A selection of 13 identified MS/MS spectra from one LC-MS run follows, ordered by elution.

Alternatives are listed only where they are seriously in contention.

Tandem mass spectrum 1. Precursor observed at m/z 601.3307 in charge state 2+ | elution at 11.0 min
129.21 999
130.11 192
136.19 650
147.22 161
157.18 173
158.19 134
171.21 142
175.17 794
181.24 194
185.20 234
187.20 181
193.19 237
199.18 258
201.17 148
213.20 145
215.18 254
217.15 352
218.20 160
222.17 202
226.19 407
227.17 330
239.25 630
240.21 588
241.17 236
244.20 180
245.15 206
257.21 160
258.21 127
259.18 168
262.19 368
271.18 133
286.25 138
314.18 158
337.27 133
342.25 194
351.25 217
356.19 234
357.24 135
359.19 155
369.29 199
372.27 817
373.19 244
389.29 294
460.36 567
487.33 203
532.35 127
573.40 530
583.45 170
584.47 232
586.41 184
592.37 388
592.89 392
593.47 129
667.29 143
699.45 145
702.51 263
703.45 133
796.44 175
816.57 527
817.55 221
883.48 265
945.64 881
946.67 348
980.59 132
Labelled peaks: 945.64 [y8], 175.17 [y1], 239.25 [b2-H2O], 460.36 [y4], 573.40 [y5], 816.57 [y7], 592.37 [p-H2O++], 946.67 [y8 isotope], 389.29 [y3], 702.51 [y6], 817.55 [y7 isotope], 369.29 [b3-NH3], 796.44 [b7-NH3], 157.18 [y1-H2O], 257.21 [b2], 703.45 [y6 isotope]
Peptide: QKENEIATLR 99%
Chemical formula: C50H88N16O18 | Measured neutral mass: 1200.647 Da

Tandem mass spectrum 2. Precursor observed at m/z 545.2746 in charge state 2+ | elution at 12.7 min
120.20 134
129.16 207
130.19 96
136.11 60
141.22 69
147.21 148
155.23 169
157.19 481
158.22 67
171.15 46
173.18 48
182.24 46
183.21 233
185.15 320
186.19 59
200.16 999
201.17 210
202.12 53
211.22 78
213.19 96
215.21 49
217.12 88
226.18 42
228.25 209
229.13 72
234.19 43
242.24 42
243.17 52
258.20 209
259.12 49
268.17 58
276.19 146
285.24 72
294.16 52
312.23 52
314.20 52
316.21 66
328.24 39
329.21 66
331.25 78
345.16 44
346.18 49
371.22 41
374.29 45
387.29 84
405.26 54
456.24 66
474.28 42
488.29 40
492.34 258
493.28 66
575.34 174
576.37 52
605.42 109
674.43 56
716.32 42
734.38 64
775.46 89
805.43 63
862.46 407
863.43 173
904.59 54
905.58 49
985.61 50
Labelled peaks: 200.16 [a2], 862.46 [y8], 492.34 [y4], 228.25 [b2], 258.20 [y2-H2O], 129.16 [y1-H2O], 863.43 [y8 isotope], 147.21 [y1], 276.19 [y2], 605.42 [y5], 387.29 [y3-H2O], 211.22 [b2-NH3], 285.24 [b3], 493.28 [y4 isotope], 734.38 [y6], 805.43 [y7], 268.17 [b3-NH3], 405.26 [y3], 474.28 [y4-H2O], 488.29 [y9++], 328.24 [a4]
Peptide: NLGAEISEEK 99%
Chemical formula: C45H76N12O19 | Measured neutral mass: 1088.535 Da

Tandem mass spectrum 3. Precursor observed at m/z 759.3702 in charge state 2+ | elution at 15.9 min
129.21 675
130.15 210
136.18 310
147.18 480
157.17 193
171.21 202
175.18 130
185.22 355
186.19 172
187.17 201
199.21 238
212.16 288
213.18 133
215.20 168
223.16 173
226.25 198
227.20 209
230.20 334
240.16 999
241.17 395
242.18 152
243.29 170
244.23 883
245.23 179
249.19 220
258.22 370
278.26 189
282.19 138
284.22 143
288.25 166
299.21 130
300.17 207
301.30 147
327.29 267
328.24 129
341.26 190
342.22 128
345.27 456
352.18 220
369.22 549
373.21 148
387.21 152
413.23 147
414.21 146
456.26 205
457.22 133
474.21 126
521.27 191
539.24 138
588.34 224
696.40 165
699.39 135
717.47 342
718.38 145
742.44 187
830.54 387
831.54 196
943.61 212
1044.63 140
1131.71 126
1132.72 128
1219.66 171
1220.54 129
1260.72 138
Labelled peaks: 240.16 [b2-H2O], 244.23 [y2], 129.21 [y1-H2O], 369.22 [b3-H2O], 147.18 [y1], 345.27 [y3], 830.54 [y7], 258.22 [b2], 717.47 [y6], 230.20 [a2], 327.29 [y3-H2O], 588.34 [y5], 943.61 [y8], 227.20 [y2-NH3], 456.26 [b4-H2O], 226.25 [y2-H2O], 831.54 [y7 isotope], 387.21 [b3], 718.38 [y6 isotope], 1044.63 [y9], 1260.72 [y11], 699.39 [y6-H2O], 1131.71 [y10], 474.21 [b4 or y4]
Peptide: EQESTIIENETPK 99%
Chemical formula: C63H104N16O27 | Measured neutral mass: 1516.726 Da

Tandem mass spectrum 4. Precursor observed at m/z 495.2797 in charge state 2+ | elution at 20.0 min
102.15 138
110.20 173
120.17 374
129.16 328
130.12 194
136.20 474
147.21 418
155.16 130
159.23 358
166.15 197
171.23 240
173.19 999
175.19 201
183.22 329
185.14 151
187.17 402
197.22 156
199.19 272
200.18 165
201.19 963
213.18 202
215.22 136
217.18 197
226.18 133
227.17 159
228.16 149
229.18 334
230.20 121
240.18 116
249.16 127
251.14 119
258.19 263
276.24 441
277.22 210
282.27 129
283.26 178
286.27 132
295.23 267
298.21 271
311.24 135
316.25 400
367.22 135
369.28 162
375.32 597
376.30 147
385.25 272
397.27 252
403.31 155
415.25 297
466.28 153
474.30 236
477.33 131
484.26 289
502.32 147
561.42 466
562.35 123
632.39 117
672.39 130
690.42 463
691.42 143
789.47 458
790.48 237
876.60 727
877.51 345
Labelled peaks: 173.19 [a2], 201.19 [b2], 876.60 [y8], 375.32 [y3], 561.42 [y5], 690.42 [y6], 789.47 [y7], 276.24 [y2], 147.21 [y1], 877.51 [y8 isotope], 183.22 [b2-H2O], 129.16 [y1-H2O], 258.19 [y2-H2O], 790.48 [y7 isotope], 474.30 [y4], 376.30 [y3 isotope], 691.42 [y6 isotope], 672.39 [y6-H2O], 282.27 [b3-H2O], 562.35 [y5 isotope]
Peptide: ISVESVVEK 99%
Chemical formula: C43H76N10O16 | Measured neutral mass: 988.545 Da

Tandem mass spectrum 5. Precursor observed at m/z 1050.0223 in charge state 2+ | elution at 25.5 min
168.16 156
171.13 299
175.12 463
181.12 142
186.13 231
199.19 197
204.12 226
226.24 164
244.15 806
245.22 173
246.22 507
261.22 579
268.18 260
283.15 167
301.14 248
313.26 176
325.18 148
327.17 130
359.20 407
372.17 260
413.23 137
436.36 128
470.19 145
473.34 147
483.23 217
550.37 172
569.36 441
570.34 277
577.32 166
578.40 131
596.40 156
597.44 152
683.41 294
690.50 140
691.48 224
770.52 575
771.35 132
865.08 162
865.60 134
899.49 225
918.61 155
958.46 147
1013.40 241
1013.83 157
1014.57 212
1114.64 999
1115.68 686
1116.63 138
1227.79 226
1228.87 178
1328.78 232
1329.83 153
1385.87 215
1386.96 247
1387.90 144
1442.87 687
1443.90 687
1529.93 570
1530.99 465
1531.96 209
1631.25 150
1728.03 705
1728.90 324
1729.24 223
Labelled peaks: 1114.64 [y10], 244.15 [b3], 1728.03 [y17], 1443.90 [y14 isotope], 1442.87 [y14], 1115.68 [y10 isotope], 770.52 [y7], 1529.93 [y15], 246.22 [y2], 1530.99 [y15 isotope], 175.12 [y1], 569.36 [y5], 359.20 [y3], 1728.90 [y17 isotope], 683.41 [y6], 372.17 [b4], 1013.40 [y9], 1328.78 [y12], 1227.79 [y11], 899.49 [y8], 1385.87 [y13], 1228.87 [y11 isotope], 226.24 [b3-H2O], 1329.83 [y12 isotope]
Peptide: AGDQPTSGGTITNESNPILAR 99%
Chemical formula: C86H143N27O34 | Measured neutral mass: 2098.030 Da

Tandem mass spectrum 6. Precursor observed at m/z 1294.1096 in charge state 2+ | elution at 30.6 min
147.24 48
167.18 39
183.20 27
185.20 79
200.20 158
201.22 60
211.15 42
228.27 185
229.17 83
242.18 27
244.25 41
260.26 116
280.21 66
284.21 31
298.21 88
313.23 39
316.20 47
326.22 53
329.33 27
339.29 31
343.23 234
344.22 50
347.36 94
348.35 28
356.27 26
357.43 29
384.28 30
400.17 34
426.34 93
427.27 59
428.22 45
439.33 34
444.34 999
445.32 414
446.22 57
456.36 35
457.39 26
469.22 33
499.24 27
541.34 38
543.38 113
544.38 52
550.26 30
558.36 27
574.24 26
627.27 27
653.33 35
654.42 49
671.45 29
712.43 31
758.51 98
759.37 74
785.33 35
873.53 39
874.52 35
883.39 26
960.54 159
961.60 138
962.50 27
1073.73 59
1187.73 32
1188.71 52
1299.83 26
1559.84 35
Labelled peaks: 444.34 [y4], 445.32 [y4 isotope], 343.23 [b3], 228.27 [b2], 960.54 [y9], 200.20 [a2], 260.26 [y2], 543.38 [b5 or y5], 758.51 [y7], 347.36 [y3], 426.34 [y4-H2O], 1073.73 [y10], 326.22 [b3-NH3], 147.24 [y1], 211.15 [b2-NH3], 873.53 [y8], 456.36 [b4], 439.33 [b4-NH3], 1187.73 [y11], 671.45 [y6], 242.18 [y2-H2O], 329.33 [y3-H2O], 883.39 [b8-NH3]
Peptide: NIDLSENNENEQNISDSQVPSIK 99%
Chemical formula: C105H171N31O45 | Measured neutral mass: 2586.205 Da

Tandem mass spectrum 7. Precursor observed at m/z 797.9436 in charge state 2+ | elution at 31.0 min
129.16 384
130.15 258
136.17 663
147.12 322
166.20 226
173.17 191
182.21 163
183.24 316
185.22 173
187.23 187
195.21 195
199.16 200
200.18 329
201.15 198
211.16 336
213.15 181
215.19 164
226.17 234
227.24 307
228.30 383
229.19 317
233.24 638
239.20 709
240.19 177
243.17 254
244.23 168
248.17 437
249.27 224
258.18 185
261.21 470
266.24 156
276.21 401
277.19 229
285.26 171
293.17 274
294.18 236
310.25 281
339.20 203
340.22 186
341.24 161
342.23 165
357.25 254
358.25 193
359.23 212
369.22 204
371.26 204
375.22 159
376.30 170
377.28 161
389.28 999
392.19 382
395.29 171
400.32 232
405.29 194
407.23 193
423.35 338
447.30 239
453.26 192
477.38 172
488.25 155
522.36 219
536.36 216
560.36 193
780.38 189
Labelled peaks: 239.20 [b2], 248.17 [y2], 129.16 [y1-H2O], 423.35 [b4], 211.16 [a2], 147.12 [y1], 310.25 [b3], 447.30 [y4], 536.36 [b5], 359.23 [y3-NH3], 405.29 [b4-H2O], 560.36 [y5], 395.29 [a4], 376.30 [y3]
Peptide: HTAILLEQELAQTK 99%
Chemical formula: C70H119N19O23 | Measured neutral mass: 1593.873 Da

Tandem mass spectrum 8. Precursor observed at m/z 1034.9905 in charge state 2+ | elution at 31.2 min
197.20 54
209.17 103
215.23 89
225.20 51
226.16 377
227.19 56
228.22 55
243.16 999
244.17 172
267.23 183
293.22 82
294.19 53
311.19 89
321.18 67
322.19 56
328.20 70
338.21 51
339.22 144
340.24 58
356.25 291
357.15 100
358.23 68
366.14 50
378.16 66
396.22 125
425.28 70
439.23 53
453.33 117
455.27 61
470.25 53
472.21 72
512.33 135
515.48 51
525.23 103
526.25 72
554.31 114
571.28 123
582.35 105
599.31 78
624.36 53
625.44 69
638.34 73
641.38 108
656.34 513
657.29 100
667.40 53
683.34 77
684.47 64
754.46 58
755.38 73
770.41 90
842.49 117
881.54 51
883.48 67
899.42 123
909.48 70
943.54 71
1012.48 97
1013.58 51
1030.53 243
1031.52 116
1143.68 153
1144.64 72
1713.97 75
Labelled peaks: 243.16 [b2], 656.34 [y5], 226.16 [b2-NH3], 356.25 [b3], 1030.53 [y9], 1143.68 [y10], 339.22 [b3-NH3], 571.28 [a5], 842.49 [y7], 453.33 [b4-NH3], 1031.52 [y9 isotope], 582.35 [b5-NH3], 357.15 [b3 isotope], 657.29 [y5 isotope], 1012.48 [y9-H2O], 215.23 [a2], 599.31 [b5], 1713.97 [y15], 755.38 [y6], 638.34 [y5-H2O], 1144.64 [y10 isotope], 943.54 [y8], 909.48 [b8-NH3], 328.20 [a3], 470.25 [b4], 338.21 [b3-H2O], 1013.58 [y9-H2O isotope], 225.20 [b2-H2O]
Peptide: NQINENNVISTSVHEEEI 99%
Chemical formula: C85H137N25O35 | Measured neutral mass: 2067.966 Da

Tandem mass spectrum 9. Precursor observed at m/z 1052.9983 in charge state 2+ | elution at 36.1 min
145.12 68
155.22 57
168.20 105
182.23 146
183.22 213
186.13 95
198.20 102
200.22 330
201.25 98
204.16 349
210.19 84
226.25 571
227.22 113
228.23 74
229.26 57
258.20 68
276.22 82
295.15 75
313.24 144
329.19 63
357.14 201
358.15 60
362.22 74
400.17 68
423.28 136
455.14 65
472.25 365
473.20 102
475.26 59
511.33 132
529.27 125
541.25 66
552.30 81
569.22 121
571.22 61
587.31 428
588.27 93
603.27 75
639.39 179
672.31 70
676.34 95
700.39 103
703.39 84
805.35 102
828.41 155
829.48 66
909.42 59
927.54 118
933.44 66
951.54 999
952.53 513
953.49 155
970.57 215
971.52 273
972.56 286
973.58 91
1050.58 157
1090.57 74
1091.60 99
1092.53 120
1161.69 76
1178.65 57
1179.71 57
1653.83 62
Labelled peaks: 951.54 [y8], 952.53 [y8 isotope], 200.22 [a2], 639.39 [y5], 1050.58 [y9], 423.28 [y3], 927.54 [b8], 210.19 [b2-H2O], 276.22 [y2], 552.30 [y4], 1161.69 [y10-NH3], 228.23 [b2], 258.20 [y2-H2O], 933.44 [y8-H2O], 909.42 [b8-H2O], 1178.65 [y10]
Peptide: QVPQMDDIQVPSQSEFEK 99%
Chemical formula: C90H141N23O33S | Measured neutral mass: 2103.982 Da

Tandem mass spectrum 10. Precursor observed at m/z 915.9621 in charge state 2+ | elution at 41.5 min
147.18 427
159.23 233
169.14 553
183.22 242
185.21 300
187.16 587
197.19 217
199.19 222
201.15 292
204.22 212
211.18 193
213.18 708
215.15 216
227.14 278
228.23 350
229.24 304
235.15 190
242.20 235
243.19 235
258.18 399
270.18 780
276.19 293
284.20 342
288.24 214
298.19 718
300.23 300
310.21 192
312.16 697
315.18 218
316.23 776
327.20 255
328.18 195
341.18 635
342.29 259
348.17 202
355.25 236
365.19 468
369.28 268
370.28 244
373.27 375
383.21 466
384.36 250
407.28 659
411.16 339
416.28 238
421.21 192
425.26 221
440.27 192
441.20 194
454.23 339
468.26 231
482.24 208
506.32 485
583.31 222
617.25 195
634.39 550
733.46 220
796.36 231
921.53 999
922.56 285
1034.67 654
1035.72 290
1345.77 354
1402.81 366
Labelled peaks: 921.53 [y8], 316.23 [b3], 298.19 [b3-H2O], 407.28 [y3], 1034.67 [y9], 187.16 [b2], 169.14 [b2-H2O], 634.39 [y5], 506.32 [y4], 147.18 [y1], 1402.81 [y13], 1345.77 [y12], 276.19 [y2], 1035.72 [y9 isotope], 922.56 [y8 isotope], 159.23 [a2], 468.26 [b5-H2O], 583.31 [b6], 733.46 [y6], 288.24 [a3]
Peptide: EGELGPDVITSVQVMEK 99%
Chemical formula: C78H131N19O29S | Measured neutral mass: 1829.910 Da

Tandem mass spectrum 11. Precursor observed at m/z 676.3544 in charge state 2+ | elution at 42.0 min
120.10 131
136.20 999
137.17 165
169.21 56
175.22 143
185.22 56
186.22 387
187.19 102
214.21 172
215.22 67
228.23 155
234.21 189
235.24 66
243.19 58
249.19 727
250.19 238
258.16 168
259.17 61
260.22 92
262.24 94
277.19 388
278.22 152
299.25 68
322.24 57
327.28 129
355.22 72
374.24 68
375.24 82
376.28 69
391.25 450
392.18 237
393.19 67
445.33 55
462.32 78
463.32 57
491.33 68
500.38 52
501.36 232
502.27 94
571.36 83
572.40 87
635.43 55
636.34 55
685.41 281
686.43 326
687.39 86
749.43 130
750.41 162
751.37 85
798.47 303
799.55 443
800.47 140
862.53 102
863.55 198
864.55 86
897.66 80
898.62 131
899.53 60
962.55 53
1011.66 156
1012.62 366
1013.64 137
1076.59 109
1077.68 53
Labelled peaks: 249.19 [a2], 391.25 [b3], 277.19 [b2], 1012.62 [b9-H2O], 175.22 [y1], 1013.64 [b9-H2O isotope], 749.43 [y6], 862.53 [y7], 375.24 [y6++], 462.32 [a4], 374.24 [b3-NH3], 322.24 [y2], 635.43 [y5]
Peptide: YLNVINALEM(+15.99)R 99%
Chemical formula: C59H98N16O18S | Measured neutral mass: 1350.694 Da

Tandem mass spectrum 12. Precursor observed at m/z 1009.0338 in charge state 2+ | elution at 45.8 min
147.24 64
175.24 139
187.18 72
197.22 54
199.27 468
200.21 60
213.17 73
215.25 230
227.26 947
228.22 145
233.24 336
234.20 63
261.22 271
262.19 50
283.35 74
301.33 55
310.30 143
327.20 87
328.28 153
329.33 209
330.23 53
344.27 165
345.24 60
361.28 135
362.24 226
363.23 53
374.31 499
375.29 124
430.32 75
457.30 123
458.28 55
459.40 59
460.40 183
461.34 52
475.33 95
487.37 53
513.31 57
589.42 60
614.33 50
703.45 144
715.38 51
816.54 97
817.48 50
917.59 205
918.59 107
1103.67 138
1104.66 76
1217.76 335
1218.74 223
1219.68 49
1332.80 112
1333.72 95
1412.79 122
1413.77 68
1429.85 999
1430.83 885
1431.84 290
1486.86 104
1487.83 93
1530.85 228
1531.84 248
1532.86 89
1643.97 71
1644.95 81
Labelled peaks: 1429.85 [y13], 227.26 [b2], 1430.83 [y13 isotope], 374.31 [b3], 199.27 [a2], 1217.76 [y11], 1531.84 [y14 isotope], 1530.85 [y14], 1218.74 [y11 isotope], 917.59 [y8], 460.40 [y4], 344.27 [y3-NH3], 703.45 [y6], 175.24 [y1], 1103.67 [y10], 361.28 [y3], 375.29 [b3 isotope], 1412.79 [y13-NH3], 1332.80 [y12], 918.59 [y8 isotope], 816.54 [y7], 1333.72 [y12 isotope], 1644.95 [y15 isotope], 1104.66 [y10 isotope], 1643.97 [y15], 1413.77 [y13-NH3 isotope], 589.42 [y5], 459.40 [a4], 487.37 [b4], 461.34 [y4 isotope], 715.38 [y13++], 817.48 [y7 isotope]
Peptide: LLFITPDNGETINEVSVR 99%
Chemical formula: C89H145N23O30 | Measured neutral mass: 2016.053 Da

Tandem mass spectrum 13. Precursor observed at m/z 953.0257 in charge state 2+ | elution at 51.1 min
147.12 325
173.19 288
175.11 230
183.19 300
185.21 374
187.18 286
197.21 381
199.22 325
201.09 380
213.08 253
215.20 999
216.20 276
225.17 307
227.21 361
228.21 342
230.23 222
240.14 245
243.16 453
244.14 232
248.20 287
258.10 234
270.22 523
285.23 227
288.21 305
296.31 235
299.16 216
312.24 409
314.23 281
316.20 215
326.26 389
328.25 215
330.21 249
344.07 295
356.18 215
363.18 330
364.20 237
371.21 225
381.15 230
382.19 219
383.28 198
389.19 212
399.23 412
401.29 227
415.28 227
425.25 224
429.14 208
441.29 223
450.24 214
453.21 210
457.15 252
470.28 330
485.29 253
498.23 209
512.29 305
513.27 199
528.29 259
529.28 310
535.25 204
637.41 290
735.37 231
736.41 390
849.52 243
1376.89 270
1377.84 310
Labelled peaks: 215.20 [a2], 243.16 [b2], 399.23 [b4-H2O], 312.24 [b3-H2O], 147.12 [y1], 225.17 [b2-H2O], 512.29 [b5-H2O], 248.20 [y2], 330.21 [b3], 735.37 [y7], 230.23 [y2-H2O], 389.19 [a4], 535.25 [y5]
Peptide: ELSSLAEDVIIVTSSLTK 90%
Chemical formula: C83H145N19O31 | Measured neutral mass: 1904.037 Da

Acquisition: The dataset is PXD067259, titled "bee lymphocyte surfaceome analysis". Sample origin: Apis mellifera. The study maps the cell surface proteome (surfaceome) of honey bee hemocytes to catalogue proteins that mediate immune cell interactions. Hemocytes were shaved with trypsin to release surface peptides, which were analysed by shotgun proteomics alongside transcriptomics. Sample details: material: hemocytes; extract: cell-surface tryptic shaving peptides. The sample was digested using trypsin. Spectra were recorded on Orbitrap Exploris 240 using HCD fragmentation. The fragment scans are low resolution (about ±0.5 m/z).